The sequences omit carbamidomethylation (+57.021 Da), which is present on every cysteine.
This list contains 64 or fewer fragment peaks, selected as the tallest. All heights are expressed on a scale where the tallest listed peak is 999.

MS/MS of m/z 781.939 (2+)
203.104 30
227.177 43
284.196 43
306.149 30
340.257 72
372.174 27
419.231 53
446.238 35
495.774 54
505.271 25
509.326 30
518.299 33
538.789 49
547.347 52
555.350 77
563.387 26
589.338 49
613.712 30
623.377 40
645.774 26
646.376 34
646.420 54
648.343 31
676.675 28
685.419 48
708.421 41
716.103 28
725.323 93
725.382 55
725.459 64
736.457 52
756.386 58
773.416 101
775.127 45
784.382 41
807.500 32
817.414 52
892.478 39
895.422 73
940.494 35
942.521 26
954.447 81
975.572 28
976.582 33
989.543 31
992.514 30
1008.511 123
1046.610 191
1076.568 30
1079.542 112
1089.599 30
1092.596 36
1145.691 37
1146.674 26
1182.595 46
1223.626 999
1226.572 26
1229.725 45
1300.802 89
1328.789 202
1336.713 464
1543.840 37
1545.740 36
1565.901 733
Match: LLLPGELAK(hib)HAVSE
Match confidence: fairly high, 90%
PTMs: hydroxyisobutyrylation on K9
Bonds covered: 8 of 13
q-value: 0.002
Precursor neutral mass: 1561.863 Da
Cleavage: one end was not made by the enzyme
Explained peaks:
b2	227.177
b3	340.257
b6	623.377
b13²⁺	708.421
b7	736.457
y6	756.386
parent-NH3²⁺	773.416
b8	807.500
y8	940.494
y11	1223.626
b11	1229.725
a12	1300.802
b12	1328.789
y12	1336.713

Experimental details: The material is from Mus musculus. Conditions of this sample: material: kidney. Protein digestion was performed with trypsin. Source instrument: timsTOF Pro. The software merged each recognised isotope cluster into one peak at charge 1.